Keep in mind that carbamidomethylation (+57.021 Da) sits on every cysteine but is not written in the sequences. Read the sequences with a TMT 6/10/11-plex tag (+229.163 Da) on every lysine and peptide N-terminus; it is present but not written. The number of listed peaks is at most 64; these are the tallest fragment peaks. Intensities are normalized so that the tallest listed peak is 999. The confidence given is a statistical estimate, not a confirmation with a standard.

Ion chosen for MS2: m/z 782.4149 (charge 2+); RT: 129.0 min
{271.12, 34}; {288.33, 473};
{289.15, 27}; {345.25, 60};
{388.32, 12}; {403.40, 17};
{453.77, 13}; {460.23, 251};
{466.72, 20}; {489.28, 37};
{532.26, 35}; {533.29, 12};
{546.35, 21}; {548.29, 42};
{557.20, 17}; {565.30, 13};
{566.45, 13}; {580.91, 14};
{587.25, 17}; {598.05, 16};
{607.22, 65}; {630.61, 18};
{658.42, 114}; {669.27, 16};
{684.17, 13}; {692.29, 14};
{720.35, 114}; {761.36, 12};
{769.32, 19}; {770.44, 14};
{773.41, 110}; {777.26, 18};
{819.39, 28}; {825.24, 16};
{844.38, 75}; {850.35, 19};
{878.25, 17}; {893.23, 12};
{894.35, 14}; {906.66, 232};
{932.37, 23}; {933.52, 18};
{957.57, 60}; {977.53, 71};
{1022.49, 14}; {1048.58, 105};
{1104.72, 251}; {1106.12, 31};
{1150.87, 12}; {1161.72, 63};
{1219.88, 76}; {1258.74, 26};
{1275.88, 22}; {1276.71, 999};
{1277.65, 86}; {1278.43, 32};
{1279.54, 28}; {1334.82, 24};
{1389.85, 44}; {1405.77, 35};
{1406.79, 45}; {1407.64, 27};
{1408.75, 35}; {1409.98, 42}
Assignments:
- 288.33: y2 +LR
- 658.42: y6
- 844.38: y8 +GE
- 957.57: y9 +L
- 1104.72: y10 +F
- 1219.88: y11 +D
- 345.25: b1 +D
- 460.23: b2 +D
- 607.22: b3 +F
- 720.35: b4 +L
- 906.66: b6 +GE
- 977.53: b7 +A
- 1048.58: b8 +A
- 1161.72: b9 +L
- 1276.71: b10 +D
- 1389.85: b11 +L
- 271.12: y2-NH3
- 1258.74: b10-H2O
- 773.41: parent-H2O++
- 1277.65: b10 iso1
Call: DDFLGEAALDLR
How sure: firm
Chemical formula: C66[13C]4H111N16[15N]O23 | Calculated monoisotopic mass: 1562.8143 Da | Precursor error: +0.6 ppm | Matched intensity: 78% | Bond coverage: 10 of 11 | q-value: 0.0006 | Protein: ADP-ribosylation factor GTPase-activating protein AGD12 (PAPYR_6148, A0ABQ8UG11) | Organism: Paratrimastix pyriformis | Measured neutral mass: 1562.815 Da

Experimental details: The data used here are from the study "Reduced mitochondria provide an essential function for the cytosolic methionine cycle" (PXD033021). Sample from Paratrimastix pyriformis. Differential centrifugation fractions (9 pellets plus cytosol); SP3 trypsin digestion; TMT10plex labelling; pooled and high-pH reversed-phase fractionated into 8 fractions; nanoLC on 50 cm EASY-Spray column, Orbitrap Fusion SPS-MS3. Conditions of this sample: material: cells; tmt channels: differential centrifugation subcellular fractions (LOPIT). Enzyme: trypsin. Fragmentation was carried out by CID, with Orbitrap Fusion as the instrument. Low-resolution MS/MS; allow 0.5 m/z on fragment masses.